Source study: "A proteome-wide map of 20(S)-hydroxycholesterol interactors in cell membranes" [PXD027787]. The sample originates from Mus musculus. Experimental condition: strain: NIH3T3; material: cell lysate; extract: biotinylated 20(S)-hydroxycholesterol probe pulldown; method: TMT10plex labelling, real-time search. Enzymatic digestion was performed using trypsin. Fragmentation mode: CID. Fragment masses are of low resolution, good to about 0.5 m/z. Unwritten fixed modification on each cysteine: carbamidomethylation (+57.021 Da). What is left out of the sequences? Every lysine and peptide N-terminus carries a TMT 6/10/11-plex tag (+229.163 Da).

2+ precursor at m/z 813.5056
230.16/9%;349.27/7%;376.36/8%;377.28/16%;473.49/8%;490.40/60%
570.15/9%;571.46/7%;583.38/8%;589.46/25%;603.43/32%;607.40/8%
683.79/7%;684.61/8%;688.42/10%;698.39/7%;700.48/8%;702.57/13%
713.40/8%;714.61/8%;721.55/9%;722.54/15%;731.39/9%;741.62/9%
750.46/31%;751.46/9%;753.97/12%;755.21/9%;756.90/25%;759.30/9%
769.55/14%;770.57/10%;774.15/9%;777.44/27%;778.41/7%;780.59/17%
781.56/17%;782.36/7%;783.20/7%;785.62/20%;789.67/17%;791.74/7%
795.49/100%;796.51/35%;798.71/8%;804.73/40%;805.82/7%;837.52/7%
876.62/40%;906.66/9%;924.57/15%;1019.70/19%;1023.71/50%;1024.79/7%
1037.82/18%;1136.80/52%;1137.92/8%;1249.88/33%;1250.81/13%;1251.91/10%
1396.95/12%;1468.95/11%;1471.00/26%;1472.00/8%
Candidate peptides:
* FLLFSSLVNK [secure]
Formula: C73[13C]8H130N14[15N]2O18
Theoretical neutral mass: 1624.9958 Da
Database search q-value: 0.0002
Source protein: BOS complex subunit NOMO1 (Nomo1, Q6GQT9)
Annotation:
m/z 349.27: a1+
m/z 376.36: y1+
m/z 377.28: b1+
m/z 490.40: y2+ or b2+
m/z 571.46: y3-H2O+
m/z 589.46: y3+
m/z 603.43: b3+
m/z 684.61: y4-H2O+
m/z 702.57: y4+
m/z 722.54: a4+
m/z 750.46: b4+
m/z 751.46: b4+ iso1
m/z 789.67: y5+
m/z 804.73: precursor-H2O++
m/z 837.52: b5+
m/z 876.62: y6+
m/z 906.66: b6-H2O+
m/z 924.57: b6+
m/z 1019.70: b7-H2O+
m/z 1023.71: y7+
m/z 1024.79: y7+ iso1
m/z 1037.82: b7+
m/z 1136.80: y8+
m/z 1137.92: y8+ iso1
m/z 1249.88: y9+